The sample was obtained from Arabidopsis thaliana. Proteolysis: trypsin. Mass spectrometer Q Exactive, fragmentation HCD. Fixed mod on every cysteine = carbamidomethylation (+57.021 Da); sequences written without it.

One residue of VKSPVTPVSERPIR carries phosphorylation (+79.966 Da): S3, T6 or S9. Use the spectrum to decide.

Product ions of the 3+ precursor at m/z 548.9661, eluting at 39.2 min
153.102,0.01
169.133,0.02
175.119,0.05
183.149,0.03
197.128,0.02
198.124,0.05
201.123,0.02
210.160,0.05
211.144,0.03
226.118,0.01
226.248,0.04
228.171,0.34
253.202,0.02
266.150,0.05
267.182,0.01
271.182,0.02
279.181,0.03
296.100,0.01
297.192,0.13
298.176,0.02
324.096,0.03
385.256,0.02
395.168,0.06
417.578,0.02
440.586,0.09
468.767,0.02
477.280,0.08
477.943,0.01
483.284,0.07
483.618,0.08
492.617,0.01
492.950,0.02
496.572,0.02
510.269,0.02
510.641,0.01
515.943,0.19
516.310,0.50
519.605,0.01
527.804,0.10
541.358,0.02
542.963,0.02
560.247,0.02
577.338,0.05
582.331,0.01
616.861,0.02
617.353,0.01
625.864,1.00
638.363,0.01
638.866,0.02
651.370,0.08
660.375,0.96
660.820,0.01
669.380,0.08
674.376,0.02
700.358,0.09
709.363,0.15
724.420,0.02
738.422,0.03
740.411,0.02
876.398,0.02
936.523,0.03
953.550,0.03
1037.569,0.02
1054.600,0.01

Result: site S3, VKS[+79.9663]PVTPVSERPIR. When tested against b3 at 395.168, y9(2+) at 527.804 and y11(2+) at 625.864, the placement at S3 holds and the placement at T6 does not. Supporting ion data: y8(2+) at 477.280, y9(2+) at 527.804 and y11(2+) at 625.864. Fit: S3, not S9.

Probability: 99%
Ions assigned:
625.864  y11(2+)
660.375  y12-H3PO4(2+)
516.310  p-H3PO4(3+)
228.171  b2
515.943  y13(3+)
709.363  y12(2+)
297.192  b3-H3PO4
527.804  y9(2+)
700.358  y12-H2O(2+)
477.280  y8(2+)
395.168  b3
577.338  y10(2+)
210.160  b2-H2O
175.119  y1
936.523  y8-NH3
211.144  b2-NH3
953.550  y8
616.861  y11-H2O(2+)
724.420  y13-H3PO4(2+)
201.123  internal VT
169.133  internal PV-CO
385.256  y3
271.182  y4(2+)
197.128  internal PV
740.411  y6-NH3
468.767  y8-NH3(2+)
542.963  p-H2O(3+)
298.176  internal PVT
417.578  y11(3+)
1037.569  y9-NH3
541.358  y4
617.353  y11-NH3(2+)
296.100  internal KS[+79.9663]
1054.600  y9